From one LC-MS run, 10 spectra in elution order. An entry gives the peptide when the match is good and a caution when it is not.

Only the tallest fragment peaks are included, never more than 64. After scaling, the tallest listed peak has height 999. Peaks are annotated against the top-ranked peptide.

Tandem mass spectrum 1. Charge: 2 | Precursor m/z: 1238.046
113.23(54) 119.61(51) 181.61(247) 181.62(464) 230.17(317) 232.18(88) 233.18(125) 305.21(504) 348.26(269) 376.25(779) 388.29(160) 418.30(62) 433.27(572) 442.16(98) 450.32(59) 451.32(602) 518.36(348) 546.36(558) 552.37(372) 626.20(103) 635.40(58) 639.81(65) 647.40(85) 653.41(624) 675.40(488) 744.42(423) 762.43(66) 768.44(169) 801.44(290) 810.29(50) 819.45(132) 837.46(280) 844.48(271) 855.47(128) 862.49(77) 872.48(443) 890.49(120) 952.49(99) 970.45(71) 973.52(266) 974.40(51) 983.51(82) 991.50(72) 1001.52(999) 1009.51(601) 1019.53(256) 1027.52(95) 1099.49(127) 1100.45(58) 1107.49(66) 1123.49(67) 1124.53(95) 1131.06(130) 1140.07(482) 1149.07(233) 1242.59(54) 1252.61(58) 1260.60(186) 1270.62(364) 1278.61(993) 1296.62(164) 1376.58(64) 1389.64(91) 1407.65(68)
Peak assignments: 451.32 (y1 +K[TMTpro]) | 552.37 (y2 +T) | 653.41 (y3 +T) | 768.44 (y4 +D) | 1107.49 (y7 +GDS[Phospho]) | 1376.58 (y10 +PGD) | 376.25 (b1 +[TMTpro]-A) | 433.27 (b2 +G) | 546.36 (b3 +L) | 675.40 (b4 +E) | 970.45 (b7 +S[Phospho]GA) | 1099.49 (b8 +E) | 635.40 (y3-H2O) | 837.46 (y5-H3PO4) | 952.49 (y6-H3PO4) | 1009.51 (y7-H3PO4) | 1124.53 (y8-H3PO4) | 1278.61 (y10-H3PO4) | 639.81 (y10-H3PO4^2+) | 1407.65 (y11-H3PO4) | 744.42 (b5-H3PO4) | 801.44 (b6-H3PO4) | 872.48 (b7-H3PO4) | 1001.52 (b8-H3PO4) | 1270.62 (b11-H3PO4) | 348.26 (a1) | 518.36 (a3) | 647.40 (a4) | 442.16 (PGDGD internal) | 305.21 (cleaved tag)
Peptide: [TMTpro]-AGLES[Phospho]GAEPGDGDS[Phospho]DTTK[TMTpro] (99%)
Modified residues: a TMTpro tag on the N-terminus, phosphorylation on S5, phosphorylation on S14 and a TMTpro tag on K18 | Intensity explained: 68% | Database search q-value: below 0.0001

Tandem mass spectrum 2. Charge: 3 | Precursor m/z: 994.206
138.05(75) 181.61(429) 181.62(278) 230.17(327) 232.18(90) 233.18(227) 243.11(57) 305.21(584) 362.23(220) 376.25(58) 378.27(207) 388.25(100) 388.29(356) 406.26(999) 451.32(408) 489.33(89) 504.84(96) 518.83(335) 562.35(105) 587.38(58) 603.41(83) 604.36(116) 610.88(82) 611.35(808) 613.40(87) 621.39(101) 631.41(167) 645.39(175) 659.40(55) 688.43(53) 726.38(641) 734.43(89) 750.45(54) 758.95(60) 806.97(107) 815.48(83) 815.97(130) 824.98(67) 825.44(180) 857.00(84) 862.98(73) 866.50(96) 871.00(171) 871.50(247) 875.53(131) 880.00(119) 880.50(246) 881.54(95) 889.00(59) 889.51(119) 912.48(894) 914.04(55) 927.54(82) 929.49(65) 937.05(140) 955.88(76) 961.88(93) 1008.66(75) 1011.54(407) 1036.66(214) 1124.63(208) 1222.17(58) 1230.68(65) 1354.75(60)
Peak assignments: 451.32 (y1 +K[TMTpro]) | 611.35 (y2 +C[Carbamidomethyl]) | 726.38 (y3 +D) | 825.44 (y4 +V) | 912.48 (y5 +S) | 1011.54 (y6 +V) | 1124.63 (y7 +L) | 406.26 (b1 +[TMTpro]-T) | 604.36 (b3 +PT) | 1036.66 (b4 +K[TMTpro]) | 518.83 (b4^2+) | 610.88 (b6^2+ +PS) | 645.39 (b7-H3PO4^2+) | 758.95 (b9-H3PO4^2+) | 815.97 (b10-H3PO4^2+) | 880.00 (b11-H3PO4^2+) | 378.27 (a1) | 1008.66 (a4) | 243.11 (NQ internal) | 613.40 (PTK[TMTpro]-H2O internal) | 631.41 (PTK[TMTpro] internal) | 305.21 (cleaved tag) | 880.50 (b11-H3PO4^2+ isotope)
Peptide: [TMTpro]-TPTK[TMTpro]PSS[Phospho]LNNQLVSVDC[Carbamidomethyl]K[TMTpro] (90%); [TMTpro]-TPTK[TMTpro]PS[Phospho]SLNNQLVSVDC[Carbamidomethyl]K[TMTpro] (10%)
Modified residues: a TMTpro tag on the N-terminus, a TMTpro tag on K4, phosphorylation on S7, carbamidomethylation on C17 and a TMTpro tag on K18 | Intensity explained: 59% | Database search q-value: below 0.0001

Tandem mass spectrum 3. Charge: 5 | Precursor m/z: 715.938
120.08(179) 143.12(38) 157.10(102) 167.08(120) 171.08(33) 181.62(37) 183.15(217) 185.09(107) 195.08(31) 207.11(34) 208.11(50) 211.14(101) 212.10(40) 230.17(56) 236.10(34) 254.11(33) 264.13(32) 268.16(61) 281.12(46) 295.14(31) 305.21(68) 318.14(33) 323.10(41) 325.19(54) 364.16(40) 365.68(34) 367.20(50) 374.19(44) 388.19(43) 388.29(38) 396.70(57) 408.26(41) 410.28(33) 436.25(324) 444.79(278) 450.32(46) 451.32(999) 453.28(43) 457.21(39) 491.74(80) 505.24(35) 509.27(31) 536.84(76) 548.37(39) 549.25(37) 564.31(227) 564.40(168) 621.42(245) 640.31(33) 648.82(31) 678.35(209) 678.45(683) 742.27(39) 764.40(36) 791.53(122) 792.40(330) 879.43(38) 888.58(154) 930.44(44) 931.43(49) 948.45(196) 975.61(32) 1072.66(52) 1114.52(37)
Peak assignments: 451.32 (y1 +K[TMTpro]) | 564.40 (y2 +I) | 621.42 (y3 +G) | 678.45 (y4 +G) | 791.53 (y5 +L) | 888.58 (y6 +P) | 444.79 (y6^2+) | 975.61 (y7 +S) | 1072.66 (y8 +P) | 536.84 (y8^2+) | 436.25 (b1 +[TMTpro]-M) | 564.31 (b2 +Q) | 678.35 (b3 +N) | 792.40 (b4 +N) | 879.43 (b5 +S) | 948.45 (b6-H3PO4) | 408.26 (a1) | 764.40 (a4) | 157.10 (PS-CO internal) | 167.08 (PS-H2O internal) | 183.15 (PL-CO internal) | 185.09 (PS internal) | 211.14 (PL internal) | 212.10 (PN internal) | 268.16 (PLG internal) | 325.19 (PLGG internal) | 509.27 (PSPLGG internal) | 120.08 (imm. F) | 305.21 (cleaved tag)
Peptide: [TMTpro]-MQNNSS[Phospho]PSIS[Phospho]PNTSFTSDGSPSPLGGIK[TMTpro] (40%); [TMTpro]-MQNNSS[Phospho]PSISPNTSFTSDGS[Phospho]PSPLGGIK[TMTpro] (15%); [TMTpro]-MQNNSS[Phospho]PS[Phospho]ISPNTSFTSDGSPSPLGGIK[TMTpro] (10%); [TMTpro]-MQNNSS[Phospho]PSISPNTS[Phospho]FTSDGSPSPLGGIK[TMTpro] (5%)

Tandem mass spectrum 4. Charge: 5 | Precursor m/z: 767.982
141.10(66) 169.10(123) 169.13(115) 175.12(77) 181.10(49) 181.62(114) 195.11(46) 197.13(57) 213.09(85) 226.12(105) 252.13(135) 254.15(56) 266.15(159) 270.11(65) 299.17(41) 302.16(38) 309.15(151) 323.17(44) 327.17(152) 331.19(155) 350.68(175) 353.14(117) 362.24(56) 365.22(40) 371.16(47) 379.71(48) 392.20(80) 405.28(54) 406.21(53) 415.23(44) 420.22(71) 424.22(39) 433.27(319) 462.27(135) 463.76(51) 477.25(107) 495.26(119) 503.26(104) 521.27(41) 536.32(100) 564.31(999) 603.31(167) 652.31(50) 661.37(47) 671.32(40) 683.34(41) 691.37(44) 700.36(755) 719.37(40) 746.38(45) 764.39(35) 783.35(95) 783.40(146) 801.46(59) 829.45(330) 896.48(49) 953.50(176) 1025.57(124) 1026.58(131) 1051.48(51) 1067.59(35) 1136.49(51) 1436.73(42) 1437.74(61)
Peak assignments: 175.12 (y1 +R) | 603.31 (y5) | 302.16 (y5^2+) | 700.36 (y6 +P) | 350.68 (y6^2+) | 1051.48 (y9 +GLT[Phospho]) | 362.24 (b1 +[TMTpro]-G) | 433.27 (b2 +A) | 564.31 (b3 +M) | 661.37 (b4 +P) | 829.45 (b6 +PA) | 1025.57 (b8 +PV) | 683.34 (y6-NH3) | 783.40 (y7-H3PO4) | 392.20 (y7-H3PO4^2+) | 896.48 (y8-H3PO4) | 953.50 (y9-H3PO4) | 1436.73 (y14-H3PO4) | 405.28 (a2) | 536.32 (a3) | 801.46 (a6) | 141.10 (PA-CO internal) | 169.10 (PA internal) | 169.13 (PV-CO internal) | 195.11 (PP internal) | 197.13 (PV internal) | 213.09 (PD internal) | 226.12 (PAG internal) | 252.13 (PPG internal) | 266.15 (PPA internal) | 270.11 (PDG internal) | 323.17 (APPG internal) | 327.17 (PAGT internal) | 365.22 (PAPV internal) | 371.16 (PDGT internal) | 420.22 (PAPPG internal) | 424.22 (PAGTP internal) | 462.27 (PPAPV internal) | 495.26 (PAGTPA internal) | 521.27 (PPGPAT internal) | 1026.58 (b8 isotope) | 1437.74 (y14-H3PO4 isotope)
Peptide: [TMTpro]-GAMPPAPVPAGTPAPPGPATMMPDGTLGLT[Phospho]PPTTER (90%)
Modified residues: a TMTpro tag on the N-terminus and phosphorylation on T30 | Intensity explained: 79% | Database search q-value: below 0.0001

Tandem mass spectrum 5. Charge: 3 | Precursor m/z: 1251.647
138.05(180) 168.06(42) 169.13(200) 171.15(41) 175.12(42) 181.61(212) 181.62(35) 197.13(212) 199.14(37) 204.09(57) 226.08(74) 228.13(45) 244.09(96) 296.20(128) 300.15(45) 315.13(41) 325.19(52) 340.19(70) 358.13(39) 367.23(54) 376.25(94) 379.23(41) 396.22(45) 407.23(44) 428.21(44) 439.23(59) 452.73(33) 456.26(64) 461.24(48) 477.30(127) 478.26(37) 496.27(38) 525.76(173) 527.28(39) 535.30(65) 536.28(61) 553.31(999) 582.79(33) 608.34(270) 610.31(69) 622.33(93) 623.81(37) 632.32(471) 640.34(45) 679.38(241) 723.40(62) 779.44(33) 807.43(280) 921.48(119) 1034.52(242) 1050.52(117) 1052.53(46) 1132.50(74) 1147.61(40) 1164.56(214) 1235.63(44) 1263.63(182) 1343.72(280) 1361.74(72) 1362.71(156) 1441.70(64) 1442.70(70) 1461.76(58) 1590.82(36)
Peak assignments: 175.12 (y1 +R) | 456.26 (y4 +PPS) | 553.31 (y5 +P) | 1132.50 (y10) | 1441.70 (y13 +PVI) | 376.25 (b1 +[TMTpro]-A) | 477.30 (b2 +T) | 608.34 (b3 +M) | 679.38 (b4 +A) | 807.43 (b5 +Q) | 921.48 (b6 +N) | 1050.52 (b7 +E) | 1164.56 (b8 +N) | 1263.63 (b9 +V) | 1362.71 (b10 +V) | 1461.76 (b11 +V) | 439.23 (y4-NH3) | 535.30 (y5-H2O) | 536.28 (y5-NH3) | 622.33 (y6-H3PO4) | 1034.52 (y10-H3PO4) | 1147.61 (y11-H3PO4) | 1343.72 (y13-H3PO4) | 779.44 (a5) | 1235.63 (a9) | 169.13 (PV-CO internal) | 171.15 (VV-CO internal) | 197.13 (PV internal) | 199.14 (VV internal) | 226.08 (NE-H2O internal) | 228.13 (VQ internal) | 244.09 (NE internal) | 296.20 (PVV internal) | 300.15 (VAE internal) | 315.13 (AEN internal) | 325.19 (VQP internal) | 358.13 (NEN internal) | 367.23 (PVVA internal) | 428.21 (AENI internal) | 496.27 (PVVAE internal) | 610.31 (PVVAEN internal) | 1442.70 (y13 isotope)
Peptide: [TMTpro]-ATMAQNENVVVQPVVAENIPVIPLSDS[Phospho]PPPSR (50%); [TMTpro]-ATMAQNENVVVQPVVAENIPVIPLS[Phospho]DSPPPSR (45%)

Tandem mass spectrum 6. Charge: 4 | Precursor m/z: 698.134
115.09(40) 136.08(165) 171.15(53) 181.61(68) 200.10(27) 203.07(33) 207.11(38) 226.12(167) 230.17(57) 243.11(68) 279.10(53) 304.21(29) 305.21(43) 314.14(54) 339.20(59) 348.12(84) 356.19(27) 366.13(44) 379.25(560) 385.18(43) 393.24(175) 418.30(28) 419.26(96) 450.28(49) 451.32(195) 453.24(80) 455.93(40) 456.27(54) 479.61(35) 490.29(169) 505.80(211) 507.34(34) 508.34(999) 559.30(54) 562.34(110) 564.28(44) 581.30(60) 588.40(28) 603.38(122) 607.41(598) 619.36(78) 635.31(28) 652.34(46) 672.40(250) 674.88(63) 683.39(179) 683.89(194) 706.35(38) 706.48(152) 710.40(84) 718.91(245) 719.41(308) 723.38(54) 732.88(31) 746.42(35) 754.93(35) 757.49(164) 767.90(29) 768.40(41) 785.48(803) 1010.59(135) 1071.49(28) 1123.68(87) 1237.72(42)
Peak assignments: 451.32 (y1 +K[TMTpro]) | 508.34 (y2 +G) | 607.41 (y3 +V) | 304.21 (y3^2+) | 706.48 (y4 +V) | 419.26 (b1 +[TMTpro]-N) | 490.29 (b2 +A) | 603.38 (b3 +I) | 619.36 (y9-H2O^2+) | 718.91 (y11-H2O^2+) | 672.40 (b4-H3PO4) | 785.48 (b5-H3PO4) | 1123.68 (b8-H3PO4) | 1237.72 (b9-H3PO4) | 200.10 (QA internal) | 203.07 (DS internal) | 226.12 (PQ internal) | 243.11 (NQ internal) | 279.10 (YD internal) | 314.14 (NQA internal) | 339.20 (LPQ internal) | 348.12 (YDS-H2O internal) | 356.19 (QLN internal) | 366.13 (YDS internal) | 385.18 (NQAA internal) | 453.24 (PQLN internal) | 581.30 (PQLNQ internal) | 652.34 (PQLNQA internal) | 136.08 (imm. Y) | 305.21 (cleaved tag) | 719.41 (y11-H2O^2+ isotope)
Peptide: [TMTpro]-NAIS[Phospho]LPQLNQAAYDSLVVGK[TMTpro] (99%)
Modified residues: a TMTpro tag on the N-terminus, phosphorylation on S4 and a TMTpro tag on K20 | Intensity explained: 65% | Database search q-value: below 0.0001

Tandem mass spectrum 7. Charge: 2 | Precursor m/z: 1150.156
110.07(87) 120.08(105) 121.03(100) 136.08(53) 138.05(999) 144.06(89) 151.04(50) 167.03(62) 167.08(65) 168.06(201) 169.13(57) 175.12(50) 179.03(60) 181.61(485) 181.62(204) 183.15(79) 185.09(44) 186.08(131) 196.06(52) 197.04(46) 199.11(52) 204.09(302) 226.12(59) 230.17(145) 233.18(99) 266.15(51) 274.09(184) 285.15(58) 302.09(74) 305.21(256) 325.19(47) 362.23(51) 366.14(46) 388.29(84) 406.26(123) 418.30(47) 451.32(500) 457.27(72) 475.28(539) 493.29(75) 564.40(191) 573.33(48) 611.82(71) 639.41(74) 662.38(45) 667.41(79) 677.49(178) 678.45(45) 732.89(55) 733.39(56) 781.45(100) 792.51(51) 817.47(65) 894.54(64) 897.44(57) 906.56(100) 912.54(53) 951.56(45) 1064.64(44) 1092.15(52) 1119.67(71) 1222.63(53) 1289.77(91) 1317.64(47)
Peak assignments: 451.32 (y1 +K[TMTpro]) | 564.40 (y2 +L) | 677.49 (y3 +L) | 792.51 (y4 +D) | 906.56 (y5 +N) | 1119.67 (y7 +NV) | 1289.77 (y9 +GL) | 406.26 (b1 +[TMTpro]-T) | 897.44 (b5) | 475.28 (b2-H3PO4) | 912.54 (b6-H3PO4) | 285.15 (NLG internal) | 325.19 (PIN internal) | 305.21 (cleaved tag)
Peptide: [TMTpro]-TS[Phospho]PINLGLNVNDLLK[TMTpro] (99%)
Modified residues: a TMTpro tag on the N-terminus, phosphorylation on S2 and a TMTpro tag on K15 | Intensity explained: 30% | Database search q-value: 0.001

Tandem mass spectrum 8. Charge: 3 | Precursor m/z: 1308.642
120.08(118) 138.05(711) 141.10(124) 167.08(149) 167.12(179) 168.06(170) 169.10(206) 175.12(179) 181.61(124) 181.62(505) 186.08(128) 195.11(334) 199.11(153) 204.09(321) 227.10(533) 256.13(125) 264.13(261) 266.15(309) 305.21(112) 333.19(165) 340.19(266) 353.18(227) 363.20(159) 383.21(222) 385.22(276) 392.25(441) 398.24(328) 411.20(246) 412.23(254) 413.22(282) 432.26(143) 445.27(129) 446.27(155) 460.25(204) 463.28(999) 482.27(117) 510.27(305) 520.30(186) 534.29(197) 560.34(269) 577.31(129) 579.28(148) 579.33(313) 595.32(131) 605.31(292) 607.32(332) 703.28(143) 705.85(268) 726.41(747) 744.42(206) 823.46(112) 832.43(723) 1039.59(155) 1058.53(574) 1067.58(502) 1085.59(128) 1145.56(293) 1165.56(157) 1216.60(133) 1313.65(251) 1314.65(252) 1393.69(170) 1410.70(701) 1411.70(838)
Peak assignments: 175.12 (y1 +R) | 333.19 (y3 +AS) | 446.27 (y4 +L) | 832.43 (y8) | 1058.53 (y10 +PE) | 1145.56 (y11 +S) | 1216.60 (y12 +A) | 1313.65 (y13 +P) | 1410.70 (y14 +P) | 705.85 (y14^2+) | 392.25 (b1 +[TMTpro]-S) | 463.28 (b2 +A) | 560.34 (b3 +P) | 1165.56 (b8) | 445.27 (b2-H2O) | 726.41 (b5-H3PO4) | 823.46 (b6-H3PO4) | 1067.58 (b8-H3PO4) | 256.13 (PAS internal) | 266.15 (APP internal) | 340.19 (PEL internal) | 353.18 (PPAS internal) | 363.20 (PPPA internal) | 413.22 (PPAF internal) | 460.25 (PPPPA internal) | 510.27 (PPPAF internal) | 579.28 (PPASPE internal) | 607.32 (PPPPAF internal) | 703.28 (PPS[Phospho]PPF internal) | 120.08 (imm. F) | 305.21 (cleaved tag) | 1314.65 (y13 isotope) | 1411.70 (y14 isotope)
Peptide: [TMTpro]-SAPPS[Phospho]PPFPPPPAFPELAAC[Carbamidomethyl]TPPASPEPMSALASR (90%)
Modified residues: a TMTpro tag on the N-terminus, phosphorylation on S5 and carbamidomethylation on C20 | Intensity explained: 59% | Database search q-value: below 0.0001

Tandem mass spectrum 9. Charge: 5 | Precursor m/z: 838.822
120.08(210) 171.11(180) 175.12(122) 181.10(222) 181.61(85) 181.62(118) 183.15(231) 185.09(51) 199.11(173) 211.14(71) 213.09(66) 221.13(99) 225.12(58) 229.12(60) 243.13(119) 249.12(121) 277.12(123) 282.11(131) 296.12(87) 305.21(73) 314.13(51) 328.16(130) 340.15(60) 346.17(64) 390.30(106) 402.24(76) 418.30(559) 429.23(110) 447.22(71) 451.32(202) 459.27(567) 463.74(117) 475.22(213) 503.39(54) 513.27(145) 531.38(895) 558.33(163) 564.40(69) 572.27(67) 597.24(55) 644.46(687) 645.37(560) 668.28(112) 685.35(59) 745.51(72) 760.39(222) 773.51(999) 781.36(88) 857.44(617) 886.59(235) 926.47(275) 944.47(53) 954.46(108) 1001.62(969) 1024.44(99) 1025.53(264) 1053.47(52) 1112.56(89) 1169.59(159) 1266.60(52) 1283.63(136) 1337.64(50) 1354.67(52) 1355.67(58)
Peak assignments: 175.12 (y1 +R) | 402.24 (y4 +GGL) | 459.27 (y5 +G) | 558.33 (y6 +V) | 645.37 (y7 +S) | 760.39 (y8 +D) | 857.44 (y9 +P) | 429.23 (y9^2+) | 1024.44 (y10 +S[Phospho]) | 418.30 (b1 +[TMTpro]-L) | 531.38 (b2 +I) | 644.46 (b3 +L) | 773.51 (b4 +E) | 886.59 (b5 +L) | 1001.62 (b6 +D) | 926.47 (y10-H3PO4) | 463.74 (y10-H3PO4^2+) | 1025.53 (y11-H3PO4) | 513.27 (y11-H3PO4^2+) | 1112.56 (y12-H3PO4) | 1169.59 (y13-H3PO4) | 1283.63 (y14-H3PO4) | 1354.67 (y15-H3PO4) | 390.30 (a1) | 503.39 (a2) | 745.51 (a4) | 171.11 (LG internal) | 181.10 (PT-H2O internal) | 183.15 (PI-CO internal) | 185.09 (DP-CO internal) | 199.11 (PT internal) | 211.14 (PI internal) | 213.09 (DP internal) | 221.13 (TF-CO internal) | 225.12 (LE-H2O internal) | 229.12 (LD internal) | 243.13 (LE internal) | 249.12 (TF internal) | 277.12 (FE internal) | 296.12 (DPT-H2O internal) | 314.13 (DPT internal) | 328.16 (PTF-H2O internal) | 346.17 (PTF internal) | 475.22 (PTFE internal) | 572.27 (PTFEP internal) | 597.24 (PTHM[Oxidation]N internal) | 668.28 (PTHM[Oxidation]NA internal) | 685.35 (PTFEPI internal) | 120.08 (imm. F) | 305.21 (cleaved tag) | 1355.67 (y15-H3PO4 isotope)
Peptide: [TMTpro]-LILELDPTFEPIPTHM[Oxidation]NALGSQANGSVS[Phospho]PDSVGGGLR (99%)
Modified residues: a TMTpro tag on the N-terminus, oxidation on M16 and phosphorylation on S28 | Intensity explained: 91% | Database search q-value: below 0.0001

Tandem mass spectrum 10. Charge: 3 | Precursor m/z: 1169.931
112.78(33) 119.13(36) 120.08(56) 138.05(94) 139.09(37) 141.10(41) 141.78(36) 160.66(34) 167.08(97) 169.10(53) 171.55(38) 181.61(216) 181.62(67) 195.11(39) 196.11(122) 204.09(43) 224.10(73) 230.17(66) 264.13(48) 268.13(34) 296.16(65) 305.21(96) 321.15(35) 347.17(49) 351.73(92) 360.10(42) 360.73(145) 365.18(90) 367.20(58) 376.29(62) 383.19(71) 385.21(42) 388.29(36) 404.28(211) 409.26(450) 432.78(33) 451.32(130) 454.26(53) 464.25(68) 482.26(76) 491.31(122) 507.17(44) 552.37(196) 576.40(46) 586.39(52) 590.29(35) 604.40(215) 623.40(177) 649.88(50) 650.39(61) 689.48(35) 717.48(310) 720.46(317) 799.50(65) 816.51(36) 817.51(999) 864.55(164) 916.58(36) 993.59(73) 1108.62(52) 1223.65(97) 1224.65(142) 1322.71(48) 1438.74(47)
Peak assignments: 451.32 (y1 +K[TMTpro]) | 552.37 (y2 +T) | 623.40 (y3 +A) | 720.46 (y4 +P) | 360.73 (y4^2+) | 817.51 (y5 +P) | 409.26 (y5^2+) | 916.58 (y6 +V) | 649.88 (y10^2+) | 404.28 (b1 +[TMTpro]-V) | 491.31 (b2 +S) | 604.40 (b3 +L) | 717.48 (b4 +L) | 864.55 (b5 +F) | 993.59 (b6 +E) | 1108.62 (b7 +D) | 1223.65 (b8 +D) | 1322.71 (b9 +V) | 351.73 (y4-H2O^2+) | 799.50 (y5-H2O) | 586.39 (b3-H2O) | 376.29 (a1) | 576.40 (a3) | 689.48 (a4) | 141.10 (PA-CO internal) | 169.10 (PA internal) | 195.11 (PP internal) | 296.16 (PPT internal) | 360.10 (EDD internal) | 367.20 (PPAT internal) | 383.19 (PPTS internal) | 385.21 (PTSV internal) | 482.26 (PPTSV internal) | 507.17 (FEDD internal) | 120.08 (imm. F) | 305.21 (cleaved tag) | 650.39 (y10^2+ isotope) | 1224.65 (b8 isotope)
Peptide: [TMTpro]-VSLLFEDDVDSGGSLFGS[Phospho]PPTSVPPATK[TMTpro] (65%); [TMTpro]-VSLLFEDDVDS[Phospho]GGSLFGSPPTSVPPATK[TMTpro] (15%); [TMTpro]-VSLLFEDDVDSGGS[Phospho]LFGSPPTSVPPATK[TMTpro] (15%)

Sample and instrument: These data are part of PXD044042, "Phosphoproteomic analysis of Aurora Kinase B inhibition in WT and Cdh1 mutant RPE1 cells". The sample was prepared from Homo sapiens. Enzyme used for proteolysis: trypsin. MS instrument: Orbitrap Eclipse | fragmentation: HCD.